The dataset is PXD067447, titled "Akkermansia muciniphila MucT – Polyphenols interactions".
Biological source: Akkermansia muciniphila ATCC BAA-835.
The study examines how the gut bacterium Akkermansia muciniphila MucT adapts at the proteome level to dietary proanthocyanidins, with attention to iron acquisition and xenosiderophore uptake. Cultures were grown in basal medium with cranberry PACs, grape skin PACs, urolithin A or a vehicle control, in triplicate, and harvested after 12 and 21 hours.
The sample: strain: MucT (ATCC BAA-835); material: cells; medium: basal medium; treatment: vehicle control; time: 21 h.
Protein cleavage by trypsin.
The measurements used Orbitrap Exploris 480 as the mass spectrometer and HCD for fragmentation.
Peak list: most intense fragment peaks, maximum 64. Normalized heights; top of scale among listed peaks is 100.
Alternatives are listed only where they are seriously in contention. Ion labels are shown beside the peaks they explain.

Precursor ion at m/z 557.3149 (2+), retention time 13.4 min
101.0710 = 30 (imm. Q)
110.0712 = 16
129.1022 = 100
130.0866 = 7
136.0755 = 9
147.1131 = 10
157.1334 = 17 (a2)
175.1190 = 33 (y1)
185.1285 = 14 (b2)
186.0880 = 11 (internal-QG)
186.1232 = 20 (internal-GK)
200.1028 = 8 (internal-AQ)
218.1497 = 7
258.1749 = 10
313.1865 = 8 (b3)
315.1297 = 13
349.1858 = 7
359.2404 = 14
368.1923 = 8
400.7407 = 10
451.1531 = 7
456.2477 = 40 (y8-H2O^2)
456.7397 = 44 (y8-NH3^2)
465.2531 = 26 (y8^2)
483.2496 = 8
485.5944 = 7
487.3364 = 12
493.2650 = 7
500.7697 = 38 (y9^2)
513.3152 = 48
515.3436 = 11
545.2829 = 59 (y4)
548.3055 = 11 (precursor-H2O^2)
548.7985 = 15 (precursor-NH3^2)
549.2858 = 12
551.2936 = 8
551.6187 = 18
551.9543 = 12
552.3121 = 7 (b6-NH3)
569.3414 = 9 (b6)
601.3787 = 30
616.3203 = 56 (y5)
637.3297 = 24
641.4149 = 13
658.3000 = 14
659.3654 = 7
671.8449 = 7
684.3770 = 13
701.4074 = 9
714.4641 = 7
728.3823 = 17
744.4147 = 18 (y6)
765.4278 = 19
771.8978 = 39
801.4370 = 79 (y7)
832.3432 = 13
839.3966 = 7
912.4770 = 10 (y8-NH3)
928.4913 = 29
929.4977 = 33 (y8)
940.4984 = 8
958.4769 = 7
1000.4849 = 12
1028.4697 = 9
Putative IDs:
1) LAQGKAPSWR (almost certain)
Modifications: none
Error: +5.5 ppm
Backbone bonds with an ion: 7 of 9
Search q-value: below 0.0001
Protein's organism: Akkermansia muciniphila
Order not shown by the fragments: P7-W9